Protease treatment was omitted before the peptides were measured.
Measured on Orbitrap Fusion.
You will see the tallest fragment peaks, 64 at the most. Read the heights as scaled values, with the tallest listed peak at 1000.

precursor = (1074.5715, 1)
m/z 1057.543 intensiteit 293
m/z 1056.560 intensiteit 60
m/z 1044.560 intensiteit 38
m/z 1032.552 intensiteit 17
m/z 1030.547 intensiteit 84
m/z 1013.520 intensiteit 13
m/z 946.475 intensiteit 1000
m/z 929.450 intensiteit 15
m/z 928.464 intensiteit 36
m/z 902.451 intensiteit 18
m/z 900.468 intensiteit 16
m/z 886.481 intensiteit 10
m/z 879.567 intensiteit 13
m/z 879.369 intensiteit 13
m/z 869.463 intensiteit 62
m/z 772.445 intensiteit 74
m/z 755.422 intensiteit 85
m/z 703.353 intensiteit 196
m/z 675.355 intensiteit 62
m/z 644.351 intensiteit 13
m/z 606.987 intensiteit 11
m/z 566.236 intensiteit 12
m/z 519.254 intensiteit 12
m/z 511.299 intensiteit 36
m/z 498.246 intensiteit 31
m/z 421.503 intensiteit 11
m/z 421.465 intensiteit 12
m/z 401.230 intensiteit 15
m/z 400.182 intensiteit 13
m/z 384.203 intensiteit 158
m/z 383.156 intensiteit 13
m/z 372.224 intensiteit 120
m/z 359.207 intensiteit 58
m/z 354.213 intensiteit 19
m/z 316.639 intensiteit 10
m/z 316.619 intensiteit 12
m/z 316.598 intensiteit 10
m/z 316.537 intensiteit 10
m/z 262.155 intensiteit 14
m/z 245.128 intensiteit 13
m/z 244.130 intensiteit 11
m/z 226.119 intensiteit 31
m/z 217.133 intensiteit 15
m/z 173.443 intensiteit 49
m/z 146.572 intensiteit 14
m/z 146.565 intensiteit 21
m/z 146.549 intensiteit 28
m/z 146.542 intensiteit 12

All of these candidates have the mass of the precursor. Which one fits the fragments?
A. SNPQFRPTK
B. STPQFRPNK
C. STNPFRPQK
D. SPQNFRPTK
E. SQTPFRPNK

Option C. Counting the matched b and y ions gives 1 for A, 2 for B, 6 for C, 1 for D and 1 for E.

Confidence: secure
Fragment ions: {"372.224": "y3", "772.445": "y6", "886.481": "y7", "400.182": "b4", "703.353": "b6", "928.464": "b8", "354.213": "y3-H2O", "511.299": "y4-NH3", "755.422": "y6-NH3", "869.463": "y7-NH3", "383.156": "b4-NH3", "675.355": "a6", "900.468": "a8", "1056.560": "p-H2O", "1057.543": "p-NH3", "401.230": "int(PFR)"}